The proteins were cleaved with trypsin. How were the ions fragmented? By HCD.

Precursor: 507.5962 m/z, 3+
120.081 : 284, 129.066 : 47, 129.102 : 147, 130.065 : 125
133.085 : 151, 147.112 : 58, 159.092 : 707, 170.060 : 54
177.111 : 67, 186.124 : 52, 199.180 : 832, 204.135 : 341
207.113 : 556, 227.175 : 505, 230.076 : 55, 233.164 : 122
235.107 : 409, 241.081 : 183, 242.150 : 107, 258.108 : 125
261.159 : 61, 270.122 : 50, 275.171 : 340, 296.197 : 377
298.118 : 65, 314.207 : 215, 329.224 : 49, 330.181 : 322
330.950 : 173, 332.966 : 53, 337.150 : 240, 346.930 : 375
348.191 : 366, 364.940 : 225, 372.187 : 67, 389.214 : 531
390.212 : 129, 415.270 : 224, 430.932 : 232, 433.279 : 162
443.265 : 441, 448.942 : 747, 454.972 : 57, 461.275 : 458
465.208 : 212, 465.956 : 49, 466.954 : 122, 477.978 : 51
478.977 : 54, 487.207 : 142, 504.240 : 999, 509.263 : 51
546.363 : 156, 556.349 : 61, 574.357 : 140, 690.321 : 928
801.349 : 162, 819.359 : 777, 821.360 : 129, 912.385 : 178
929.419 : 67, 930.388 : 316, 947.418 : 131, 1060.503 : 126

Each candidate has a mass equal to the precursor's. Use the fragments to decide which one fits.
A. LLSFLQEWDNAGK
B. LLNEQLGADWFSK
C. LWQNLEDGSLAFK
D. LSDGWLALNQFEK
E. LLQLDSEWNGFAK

(A)
Ion types: b and y; matched: 13 for A, 2 for B, 1 for C, 1 for D and 2 for E.

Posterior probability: 99%
Peak assignments: y(1) (147.11), y(2) (204.14), y(3) (275.17), y(4) (389.21), y(5) (504.24), y(6) (690.32), y(7) (819.36), y(8) (947.42), y(9) (1060.50), b(2) (227.18), b(3) (314.21), b(4) (461.28), b(5) (574.36), y(1)-H2O (129.10), y(2)-H2O (186.12), y(4)-NH3 (372.19), y(6)-NH3(2+) (337.15), y(7)-H2O (801.35), y(8)-NH3 (930.39), y(8)-H2O(2+) (465.21), b(3)-H2O (296.20), b(4)-H2O (443.27), b(5)-H2O (556.35), a(2) (199.18), a(4) (433.28), a(5) (546.36), internal AG (129.07), internal SF-CO (207.11), internal DN (230.08), internal FL-CO (233.16), internal SF (235.11), internal LQ (242.15), internal QE (258.11), internal FL (261.16), internal LSF-H2O (330.18), internal LSF (348.19), imm(F) (120.08), imm(W) (159.09)